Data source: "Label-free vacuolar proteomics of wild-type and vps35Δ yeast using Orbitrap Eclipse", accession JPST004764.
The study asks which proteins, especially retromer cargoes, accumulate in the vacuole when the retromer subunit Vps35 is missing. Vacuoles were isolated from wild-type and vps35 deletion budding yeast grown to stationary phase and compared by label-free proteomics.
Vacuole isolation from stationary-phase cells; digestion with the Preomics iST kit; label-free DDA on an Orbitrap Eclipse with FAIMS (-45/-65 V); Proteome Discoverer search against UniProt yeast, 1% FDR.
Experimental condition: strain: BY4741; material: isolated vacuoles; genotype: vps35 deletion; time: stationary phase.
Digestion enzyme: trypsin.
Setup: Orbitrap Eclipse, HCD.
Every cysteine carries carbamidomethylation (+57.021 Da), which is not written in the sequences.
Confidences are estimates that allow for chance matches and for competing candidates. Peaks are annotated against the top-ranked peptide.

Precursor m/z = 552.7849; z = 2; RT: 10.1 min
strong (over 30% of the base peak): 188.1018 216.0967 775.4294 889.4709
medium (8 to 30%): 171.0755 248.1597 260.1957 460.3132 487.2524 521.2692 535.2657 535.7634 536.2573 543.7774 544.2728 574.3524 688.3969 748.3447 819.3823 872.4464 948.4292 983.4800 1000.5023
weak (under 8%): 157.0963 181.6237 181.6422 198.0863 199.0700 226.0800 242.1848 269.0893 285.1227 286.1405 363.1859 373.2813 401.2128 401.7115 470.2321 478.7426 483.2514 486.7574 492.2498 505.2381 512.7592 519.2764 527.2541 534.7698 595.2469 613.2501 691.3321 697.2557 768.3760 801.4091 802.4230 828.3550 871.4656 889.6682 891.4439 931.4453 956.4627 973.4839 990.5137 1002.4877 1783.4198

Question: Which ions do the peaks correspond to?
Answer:
260.1957	y2
373.2813	y3
460.3132	y4
574.3524	y5
688.3969	y6
775.4294	y7
889.4709	y8
990.5137	y9
216.0967	b2
242.1848	y2-H2O
871.4656	y8-H2O
872.4464	y8-NH3
973.4839	y9-NH3
486.7574	y9-H2O 2+
487.2524	y9-NH3 2+
198.0863	b2-H2O
199.0700	b2-NH3
828.3550	b8-NH3
188.1018	a2
543.7774	p-H2O 2+
544.2728	p-NH3 2+

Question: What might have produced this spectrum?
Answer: NTNSNNSILK
Chance of being right: 99%
Could also be: nothing close

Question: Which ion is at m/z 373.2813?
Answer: The ion y3 gives the peak at m/z 373.2813; it corresponds to the last 3 residues (ILK), charge 1+.

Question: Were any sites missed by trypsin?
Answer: None present.

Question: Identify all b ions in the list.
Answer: b2.

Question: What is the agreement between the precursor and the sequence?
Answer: Error in ppm: -1.7 (calculated m/z 552.7858).